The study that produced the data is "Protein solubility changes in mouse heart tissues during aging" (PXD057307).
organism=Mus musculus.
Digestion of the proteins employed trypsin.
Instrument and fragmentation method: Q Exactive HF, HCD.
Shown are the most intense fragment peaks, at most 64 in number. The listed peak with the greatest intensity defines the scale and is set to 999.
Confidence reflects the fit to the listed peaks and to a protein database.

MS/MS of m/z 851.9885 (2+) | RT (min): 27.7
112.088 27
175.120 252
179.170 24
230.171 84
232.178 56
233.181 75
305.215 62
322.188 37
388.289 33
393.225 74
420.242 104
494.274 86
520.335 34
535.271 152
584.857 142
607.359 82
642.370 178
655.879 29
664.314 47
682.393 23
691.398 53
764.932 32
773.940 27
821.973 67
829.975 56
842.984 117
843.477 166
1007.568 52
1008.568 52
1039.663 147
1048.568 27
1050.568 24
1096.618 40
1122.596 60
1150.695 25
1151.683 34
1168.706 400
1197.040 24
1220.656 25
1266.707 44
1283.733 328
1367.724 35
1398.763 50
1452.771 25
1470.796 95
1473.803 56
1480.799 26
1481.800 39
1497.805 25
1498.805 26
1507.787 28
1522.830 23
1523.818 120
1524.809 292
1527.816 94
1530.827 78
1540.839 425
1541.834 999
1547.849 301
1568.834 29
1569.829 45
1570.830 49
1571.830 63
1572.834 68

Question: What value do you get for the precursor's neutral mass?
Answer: It is 1701.962 Da, since (m/z − 1.00728) × 2 gives that value.

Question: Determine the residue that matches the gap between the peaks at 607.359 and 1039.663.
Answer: Taking the difference yields 432.304, in agreement with lysine (K) with a TMTpro tag, residue mass 432.302.

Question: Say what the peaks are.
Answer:
175.120	y1 +R
322.188	y2 +F
393.225	y3 +A
494.274	y4 +T
607.359	y5 +L
1039.663	y6 +K[TMTpro]
520.335	y6++
1168.706	y7 +E
584.857	y7++
1283.733	y8 +D
642.370	y8++
420.242	b1 +[TMTpro]-D
535.271	b2 +D
664.314	b3 +E
1096.618	b4 +K[TMTpro]
655.879	b6++ +LT
691.398	b7++ +A
764.932	b8++ +F
1150.695	y7-H2O
1151.683	y7-NH3
1266.707	y8-NH3
682.393	b7-H2O++
842.984	p-H2O++
843.477	p-NH3++
112.088	immonium R-NH3
305.215	whole tag

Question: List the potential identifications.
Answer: [TMTpro]-DDEK[TMTpro]LTAFR - 99%